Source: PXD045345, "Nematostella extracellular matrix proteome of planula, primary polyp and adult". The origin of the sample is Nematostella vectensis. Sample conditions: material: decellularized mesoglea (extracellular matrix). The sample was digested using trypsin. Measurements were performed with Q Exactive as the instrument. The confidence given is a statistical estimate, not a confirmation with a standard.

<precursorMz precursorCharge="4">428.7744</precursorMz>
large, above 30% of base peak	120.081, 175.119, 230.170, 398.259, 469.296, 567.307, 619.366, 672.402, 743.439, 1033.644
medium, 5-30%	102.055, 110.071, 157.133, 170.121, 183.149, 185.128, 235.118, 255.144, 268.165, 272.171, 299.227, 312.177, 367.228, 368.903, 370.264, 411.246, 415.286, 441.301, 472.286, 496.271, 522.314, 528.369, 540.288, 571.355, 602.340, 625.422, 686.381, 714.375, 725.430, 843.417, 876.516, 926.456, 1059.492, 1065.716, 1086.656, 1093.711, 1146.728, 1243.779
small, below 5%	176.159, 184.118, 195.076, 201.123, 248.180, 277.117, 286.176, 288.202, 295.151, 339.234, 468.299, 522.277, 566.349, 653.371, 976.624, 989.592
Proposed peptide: [TMT6plex]-PAAPIGK[TMT6plex]PPHLR
P(correct): 99%
Modified residues: a TMT 6/10/11-plex tag on the N-terminus and a TMT 6/10/11-plex tag on K7 | Formula: C74[13C]8H136N20[15N]2O17 | Calculated mass: 1711.0663 Da | Intensity explained: 53% | Cleavages seen: 9 of 11 | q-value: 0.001 | From protein: RRM domain-containing protein (NEMVEDRAFT_v1g233029, A7SCX6) | Precursor neutral mass: 1711.068 Da | Residues the ladder does not order: P1-A2, P9-H10
Annotated peaks: 110.071 = Imm-H; 175.119 = y1+; 230.170 = cleaved tag; 235.118 = int(PH); 268.165 = int(PIG); 288.202 = y2+; 299.227 = a1+; 370.264 = a2+; 398.259 = b2+; 415.286 = int(GK[TMT6plex]); 441.301 = a3+; 469.296 = b3+; 522.314 = y4+; 528.369 = int(IGK[TMT6plex]); 566.349 = b4+; 602.340 = y5-NH3+; 619.366 = y5+; 625.422 = int(PIGK[TMT6plex]); 976.624 = y6+; 1033.644 = y7+; 1065.716 = a7+; 1093.711 = b7+; 1146.728 = y8+; 1243.779 = y9+